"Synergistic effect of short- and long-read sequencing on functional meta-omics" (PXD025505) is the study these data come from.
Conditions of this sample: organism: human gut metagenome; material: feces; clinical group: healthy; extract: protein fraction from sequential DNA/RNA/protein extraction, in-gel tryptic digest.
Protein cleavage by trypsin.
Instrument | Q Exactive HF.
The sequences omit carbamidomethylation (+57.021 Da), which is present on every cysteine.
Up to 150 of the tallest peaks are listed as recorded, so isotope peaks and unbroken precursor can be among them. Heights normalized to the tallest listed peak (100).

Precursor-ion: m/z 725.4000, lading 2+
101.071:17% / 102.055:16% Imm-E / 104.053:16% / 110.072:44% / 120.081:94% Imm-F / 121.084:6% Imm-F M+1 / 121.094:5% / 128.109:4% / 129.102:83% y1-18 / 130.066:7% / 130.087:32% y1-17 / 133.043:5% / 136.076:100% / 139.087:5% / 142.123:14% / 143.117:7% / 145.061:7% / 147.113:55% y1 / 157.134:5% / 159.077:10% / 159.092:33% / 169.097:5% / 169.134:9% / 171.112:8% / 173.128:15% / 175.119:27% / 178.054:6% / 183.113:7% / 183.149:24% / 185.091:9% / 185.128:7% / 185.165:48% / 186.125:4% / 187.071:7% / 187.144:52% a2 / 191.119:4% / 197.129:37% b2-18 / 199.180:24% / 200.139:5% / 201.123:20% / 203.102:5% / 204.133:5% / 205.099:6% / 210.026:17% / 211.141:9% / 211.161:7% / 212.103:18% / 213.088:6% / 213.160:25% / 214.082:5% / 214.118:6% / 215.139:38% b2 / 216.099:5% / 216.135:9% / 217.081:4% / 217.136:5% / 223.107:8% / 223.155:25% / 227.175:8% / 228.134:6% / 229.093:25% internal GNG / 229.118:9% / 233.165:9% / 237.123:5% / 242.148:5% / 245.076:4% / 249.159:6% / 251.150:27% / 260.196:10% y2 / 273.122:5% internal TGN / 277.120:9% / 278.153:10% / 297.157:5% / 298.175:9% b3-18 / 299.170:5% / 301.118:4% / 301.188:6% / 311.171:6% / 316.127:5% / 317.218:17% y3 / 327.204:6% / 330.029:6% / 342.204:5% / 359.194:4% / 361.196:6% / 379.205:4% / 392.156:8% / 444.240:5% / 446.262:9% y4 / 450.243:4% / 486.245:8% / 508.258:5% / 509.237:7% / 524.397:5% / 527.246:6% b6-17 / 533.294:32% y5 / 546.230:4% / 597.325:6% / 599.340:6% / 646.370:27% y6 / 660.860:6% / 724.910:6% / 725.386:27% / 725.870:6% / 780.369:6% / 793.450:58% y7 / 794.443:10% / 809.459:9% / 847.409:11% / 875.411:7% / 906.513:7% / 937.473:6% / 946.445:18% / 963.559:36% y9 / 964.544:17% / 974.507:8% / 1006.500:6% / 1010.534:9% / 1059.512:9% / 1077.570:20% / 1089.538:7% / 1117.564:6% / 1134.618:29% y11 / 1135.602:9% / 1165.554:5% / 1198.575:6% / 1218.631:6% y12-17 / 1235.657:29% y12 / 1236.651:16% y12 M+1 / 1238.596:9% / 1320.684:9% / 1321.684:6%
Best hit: LTTGNGLFLSEGLK
Estimated probability: 0.99
Mods: none | Monoisotopic mass: 1448.7875 Da | Mass error: -1.4 ppm | Explained intensity: 39% | Bonds covered: 10 of 13 | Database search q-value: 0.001 | Order not fixed by the main ion series: L1-T2, G4-N5, G6-L7